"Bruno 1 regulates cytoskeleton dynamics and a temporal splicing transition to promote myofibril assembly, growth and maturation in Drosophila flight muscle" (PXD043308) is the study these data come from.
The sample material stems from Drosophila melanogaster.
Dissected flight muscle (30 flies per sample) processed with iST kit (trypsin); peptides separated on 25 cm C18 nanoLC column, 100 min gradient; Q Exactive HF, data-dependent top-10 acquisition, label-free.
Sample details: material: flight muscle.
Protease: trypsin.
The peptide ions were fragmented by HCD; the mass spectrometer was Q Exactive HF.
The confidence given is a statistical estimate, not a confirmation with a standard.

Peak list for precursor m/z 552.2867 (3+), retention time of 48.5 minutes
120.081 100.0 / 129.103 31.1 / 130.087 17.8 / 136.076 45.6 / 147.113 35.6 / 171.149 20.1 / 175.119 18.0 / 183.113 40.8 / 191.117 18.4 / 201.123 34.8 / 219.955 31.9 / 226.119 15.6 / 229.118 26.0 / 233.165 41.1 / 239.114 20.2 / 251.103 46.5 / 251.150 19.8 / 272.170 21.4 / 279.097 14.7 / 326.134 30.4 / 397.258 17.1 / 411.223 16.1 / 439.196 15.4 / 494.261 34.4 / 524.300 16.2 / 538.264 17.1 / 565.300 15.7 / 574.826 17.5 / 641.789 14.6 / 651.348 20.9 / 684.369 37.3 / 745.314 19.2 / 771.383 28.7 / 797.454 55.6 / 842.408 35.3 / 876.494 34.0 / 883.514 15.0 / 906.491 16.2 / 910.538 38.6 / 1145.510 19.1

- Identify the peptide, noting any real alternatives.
  IDYDTHLLSAEHLK
Reliability: secure

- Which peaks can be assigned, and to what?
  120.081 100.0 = n/a / 129.103 31.1 = y1-H2O / 130.087 17.8 = y1-NH3 / 136.076 45.6 = imm. Y / 147.113 35.6 = y1 / 171.149 20.1 = n/a / 175.119 18.0 = n/a / 183.113 40.8 = n/a / 191.117 18.4 = n/a / 201.123 34.8 = a2 / 219.955 31.9 = n/a / 226.119 15.6 = n/a / 229.118 26.0 = b2 / 233.165 41.1 = n/a / 239.114 20.2 = n/a / 251.103 46.5 = n/a / 251.150 19.8 = n/a / 272.170 21.4 = n/a / 279.097 14.7 = n/a / 326.134 30.4 = n/a / 397.258 17.1 = y3 / 411.223 16.1 = n/a / 439.196 15.4 = n/a / 494.261 34.4 = n/a / 524.300 16.2 = y9²⁺ / 538.264 17.1 = n/a / 565.300 15.7 = n/a / 574.826 17.5 = y10²⁺ / 641.789 14.6 = n/a / 651.348 20.9 = n/a / 684.369 37.3 = y6 / 745.314 19.2 = b6 / 771.383 28.7 = y13²⁺ / 797.454 55.6 = y7 / 842.408 35.3 = n/a / 876.494 34.0 = n/a / 883.514 15.0 = n/a / 906.491 16.2 = n/a / 910.538 38.6 = y8 / 1145.510 19.1 = n/a

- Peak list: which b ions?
  b2 and b6.

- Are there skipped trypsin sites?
  It has none.